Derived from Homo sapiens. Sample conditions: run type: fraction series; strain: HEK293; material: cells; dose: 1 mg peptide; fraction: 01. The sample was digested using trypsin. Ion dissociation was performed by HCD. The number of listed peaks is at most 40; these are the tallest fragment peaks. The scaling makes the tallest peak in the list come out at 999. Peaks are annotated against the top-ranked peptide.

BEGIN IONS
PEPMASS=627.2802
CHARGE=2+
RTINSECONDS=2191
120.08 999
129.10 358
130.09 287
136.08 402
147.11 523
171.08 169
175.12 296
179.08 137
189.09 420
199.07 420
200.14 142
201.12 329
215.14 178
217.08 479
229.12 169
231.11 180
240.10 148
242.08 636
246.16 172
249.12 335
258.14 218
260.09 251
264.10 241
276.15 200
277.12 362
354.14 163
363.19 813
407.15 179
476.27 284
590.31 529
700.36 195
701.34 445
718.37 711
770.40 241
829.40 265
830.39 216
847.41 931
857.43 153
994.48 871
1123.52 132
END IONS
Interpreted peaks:
147.11 → y1
276.15 → y2
363.19 → y3
476.27 → y4
590.31 → y5
718.37 → y6
847.41 → y7
994.48 → y8
1123.52 → y9
260.09 → b2
407.15 → b3
129.10 → y1-H2O
130.09 → y1-NH3
258.14 → y2-H2O
700.36 → y6-H2O
701.34 → y6-NH3
829.40 → y7-H2O
830.39 → y7-NH3
242.08 → b2-H2O
189.09 → internal SE-CO
199.07 → internal SE-H2O
201.12 → internal LS
217.08 → internal SE
249.12 → internal EF-CO
277.12 → internal EF
120.08 → immonium F
Possible peptides: {"(carb)-SEFEQNLSEK": "99%"}
Mods: carbamylation on the N-terminus | Elemental formula: C52H80N14O22 | Theoretical neutral mass: 1252.5572 Da | Precursor mass error: -9.0 ppm | Species: Homo sapiens | Stretches of unproven order: none